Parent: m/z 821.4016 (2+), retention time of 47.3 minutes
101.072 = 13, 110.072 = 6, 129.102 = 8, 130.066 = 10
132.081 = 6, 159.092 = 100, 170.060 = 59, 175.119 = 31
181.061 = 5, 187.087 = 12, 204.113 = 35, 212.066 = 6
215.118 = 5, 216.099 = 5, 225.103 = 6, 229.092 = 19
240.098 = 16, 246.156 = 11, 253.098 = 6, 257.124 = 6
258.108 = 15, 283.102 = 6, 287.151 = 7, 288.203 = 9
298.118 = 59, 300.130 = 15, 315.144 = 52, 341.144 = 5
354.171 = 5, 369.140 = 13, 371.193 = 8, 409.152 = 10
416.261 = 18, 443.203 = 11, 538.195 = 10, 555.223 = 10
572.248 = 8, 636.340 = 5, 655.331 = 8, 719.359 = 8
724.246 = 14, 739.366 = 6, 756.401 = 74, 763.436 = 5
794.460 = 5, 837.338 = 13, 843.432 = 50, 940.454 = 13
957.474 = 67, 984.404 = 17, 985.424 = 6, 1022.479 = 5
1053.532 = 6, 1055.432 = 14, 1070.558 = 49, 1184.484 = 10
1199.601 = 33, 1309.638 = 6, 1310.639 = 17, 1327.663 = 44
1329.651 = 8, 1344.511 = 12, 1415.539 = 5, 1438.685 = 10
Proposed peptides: {"WQQELNSPNEQIR": 0.99}
Modified residues: none
Formula: C70H108N22O24
Intensity explained: 67%
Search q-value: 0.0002
Order taken from the database: W1-Q2, P8-E10
Ion assignments:
101.072 = 13 <imm. Q>, 110.072 = 6 <?>, 129.102 = 8 <?>, 130.066 = 10 <?>
132.081 = 6 <?>, 159.092 = 100 <imm. W>, 170.060 = 59 <?>, 175.119 = 31 <y1>
181.061 = 5 <?>, 187.087 = 12 <?>, 204.113 = 35 <?>, 212.066 = 6 <?>
215.118 = 5 <?>, 216.099 = 5 <?>, 225.103 = 6 <?>, 229.092 = 19 <?>
240.098 = 16 <int QE-H2O>, 246.156 = 11 <?>, 253.098 = 6 <?>, 257.124 = 6 <int QQ>
258.108 = 15 <int QE>, 283.102 = 6 <?>, 287.151 = 7 <a2>, 288.203 = 9 <y2>
298.118 = 59 <b2-NH3>, 300.130 = 15 <?>, 315.144 = 52 <b2>, 341.144 = 5 <int PNE>
354.171 = 5 <?>, 369.140 = 13 <?>, 371.193 = 8 <int QEL>, 409.152 = 10 <?>
416.261 = 18 <y3>, 443.203 = 11 <b3>, 538.195 = 10 <?>, 555.223 = 10 <b4-NH3>
572.248 = 8 <b4>, 636.340 = 5 <?>, 655.331 = 8 <y11-H2O²⁺>, 719.359 = 8 <y12-H2O²⁺>
724.246 = 14 <?>, 739.366 = 6 <y6-NH3>, 756.401 = 74 <y6>, 763.436 = 5 <?>
794.460 = 5 <?>, 837.338 = 13 <?>, 843.432 = 50 <y7>, 940.454 = 13 <y8-NH3>
957.474 = 67 <y8>, 984.404 = 17 <?>, 985.424 = 6 <?>, 1022.479 = 5 <?>
1053.532 = 6 <y9-NH3>, 1055.432 = 14 <?>, 1070.558 = 49 <y9>, 1184.484 = 10 <?>
1199.601 = 33 <y10>, 1309.638 = 6 <y11-H2O>, 1310.639 = 17 <y11-NH3>, 1327.663 = 44 <y11>
1329.651 = 8 <?>, 1344.511 = 12 <?>, 1415.539 = 5 <?>, 1438.685 = 10 <y12-NH3>

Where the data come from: Protease for the digest: trypsin. Instrument: Q Exactive HF (fragmentation by HCD).